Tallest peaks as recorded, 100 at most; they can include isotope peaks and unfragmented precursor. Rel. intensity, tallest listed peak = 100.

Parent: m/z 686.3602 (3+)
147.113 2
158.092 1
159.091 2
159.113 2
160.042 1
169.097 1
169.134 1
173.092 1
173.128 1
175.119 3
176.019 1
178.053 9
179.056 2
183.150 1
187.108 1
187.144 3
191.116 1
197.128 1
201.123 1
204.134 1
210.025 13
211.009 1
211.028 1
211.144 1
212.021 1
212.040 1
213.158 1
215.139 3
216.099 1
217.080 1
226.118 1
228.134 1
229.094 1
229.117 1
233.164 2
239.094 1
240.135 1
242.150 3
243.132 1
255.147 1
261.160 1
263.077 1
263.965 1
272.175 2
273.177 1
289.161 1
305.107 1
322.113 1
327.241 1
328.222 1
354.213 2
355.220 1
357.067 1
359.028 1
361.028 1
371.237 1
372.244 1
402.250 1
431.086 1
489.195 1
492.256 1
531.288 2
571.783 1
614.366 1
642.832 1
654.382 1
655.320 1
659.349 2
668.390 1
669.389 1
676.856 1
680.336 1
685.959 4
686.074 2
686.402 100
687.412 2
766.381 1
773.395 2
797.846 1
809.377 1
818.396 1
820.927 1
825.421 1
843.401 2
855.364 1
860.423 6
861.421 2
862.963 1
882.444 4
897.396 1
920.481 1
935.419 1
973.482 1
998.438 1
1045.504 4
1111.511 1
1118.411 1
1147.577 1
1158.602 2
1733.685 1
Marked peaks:
- y1, 175.119
- y2, 289.161
- y3, 402.250
- y4, 531.288
- y5, 659.349
- y6, 773.395
- y7, 860.423
- y10, 1147.577
- b3, 242.150
- y1-NH3, 158.092
- y7-NH3, 843.401
- y7 13C, 861.421
Candidate sequences:
1. GALLVNNLDSSISNQELNR [99%]
Mass error: +1.9 ppm; Matched intensity: 10%; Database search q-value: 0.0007; Order not fixed by the main ion series: G1-L3, L4-D9, S10-I12
Further peaks fit a co-eluting peptide: TLLYGGIYGYPR (2+, m/z 686.87): b2 215.139, b3 328.222, y4 492.256, y5 655.320, y7 825.421, y8 882.444, y9 1045.504, y10 1158.602

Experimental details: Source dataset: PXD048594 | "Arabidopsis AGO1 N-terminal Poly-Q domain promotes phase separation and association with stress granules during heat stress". The specimen is from Arabidopsis thaliana. The sample: material: seedlings, GFP immunoprecipitate. Proteins were subjected to digestion with trypsin. Spectrometer: Q Exactive Plus.